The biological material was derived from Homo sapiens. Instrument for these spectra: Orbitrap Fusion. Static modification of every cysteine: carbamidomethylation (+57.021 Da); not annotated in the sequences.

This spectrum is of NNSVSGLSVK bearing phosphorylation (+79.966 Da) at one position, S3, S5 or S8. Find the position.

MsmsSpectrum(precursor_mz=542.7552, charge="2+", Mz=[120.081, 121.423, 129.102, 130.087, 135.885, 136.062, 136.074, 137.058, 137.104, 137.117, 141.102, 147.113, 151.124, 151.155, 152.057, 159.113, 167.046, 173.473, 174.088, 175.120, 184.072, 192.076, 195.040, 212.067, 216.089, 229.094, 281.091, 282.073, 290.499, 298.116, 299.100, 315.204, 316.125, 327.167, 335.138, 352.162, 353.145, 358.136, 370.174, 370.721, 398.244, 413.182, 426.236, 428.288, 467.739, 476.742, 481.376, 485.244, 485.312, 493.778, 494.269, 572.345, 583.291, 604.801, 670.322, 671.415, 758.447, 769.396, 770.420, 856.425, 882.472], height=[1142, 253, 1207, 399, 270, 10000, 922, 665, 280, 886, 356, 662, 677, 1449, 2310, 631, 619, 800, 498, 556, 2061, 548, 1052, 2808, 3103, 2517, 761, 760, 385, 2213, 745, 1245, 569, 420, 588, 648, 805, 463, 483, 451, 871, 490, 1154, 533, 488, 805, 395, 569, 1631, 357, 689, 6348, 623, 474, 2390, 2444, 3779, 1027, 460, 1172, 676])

Answer: S8 (NNSVSGLS(+79.97)VK). The fragment evidence, y3 at 413.182 and y5 at 583.291, agrees with S8 but not with S5. The ions y5 at 583.291, y6 at 670.322 and y7 at 769.396 fit S8 and not S3.

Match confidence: 0.99
Marked peaks:
m/z 129.102: y1-H2O
m/z 130.087: y1-NH3
m/z 147.113: y1
m/z 212.067: b2-NH3
m/z 229.094: b2
m/z 281.091: internal LS(+79.97)
m/z 298.116: b3-H2O
m/z 299.100: b3-NH3
m/z 315.204: y3-H3PO4
m/z 316.125: b3
m/z 413.182: y3
m/z 428.288: y4-H3PO4
m/z 485.312: y5-H3PO4
m/z 493.778: prec-H3PO4²⁺
m/z 572.345: y6-H3PO4
m/z 583.291: y5
m/z 670.322: y6
m/z 671.415: y7-H3PO4
m/z 758.447: y8-H3PO4
m/z 769.396: y7
m/z 856.425: y8